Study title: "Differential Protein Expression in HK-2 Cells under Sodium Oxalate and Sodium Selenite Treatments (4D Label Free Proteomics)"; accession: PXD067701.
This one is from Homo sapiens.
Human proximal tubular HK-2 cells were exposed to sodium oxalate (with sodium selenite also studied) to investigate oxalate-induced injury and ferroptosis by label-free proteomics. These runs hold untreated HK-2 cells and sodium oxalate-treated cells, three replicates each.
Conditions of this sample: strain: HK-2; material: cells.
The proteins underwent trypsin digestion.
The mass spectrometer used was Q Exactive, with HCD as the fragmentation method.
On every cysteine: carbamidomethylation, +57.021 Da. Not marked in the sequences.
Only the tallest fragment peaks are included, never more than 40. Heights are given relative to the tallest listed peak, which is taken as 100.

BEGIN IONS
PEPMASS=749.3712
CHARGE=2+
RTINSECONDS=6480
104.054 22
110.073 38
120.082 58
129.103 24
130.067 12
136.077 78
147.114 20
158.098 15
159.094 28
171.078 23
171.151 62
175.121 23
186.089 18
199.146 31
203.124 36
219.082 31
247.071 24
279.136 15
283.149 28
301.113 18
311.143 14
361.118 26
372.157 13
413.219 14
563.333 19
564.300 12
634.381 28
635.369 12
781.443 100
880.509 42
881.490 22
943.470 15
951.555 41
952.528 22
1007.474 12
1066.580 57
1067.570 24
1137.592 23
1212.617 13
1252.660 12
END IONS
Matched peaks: 175.121 = y1, 563.333 = y4, 634.381 = y5, 781.443 = y6, 880.509 = y7, 951.555 = y8, 1066.580 = y9, 1137.592 = y10, 247.071 = b2, 361.118 = b3, 219.082 = a2, 186.089 = internal NA, 104.054 = Imm-M, 120.082 = Imm-F
Matches:
1) DMNADAVFAFQLR - high, 99%
Theoretical neutral mass: 1496.7082 Da | Explained intensity: 46% | Protein: Bifunctional 3'-phosphoadenosine 5'-phosphosulfate synthase 1 (PAPSS1, O43252) | Position in protein: 409-421 | Observed mass: 1496.728 Da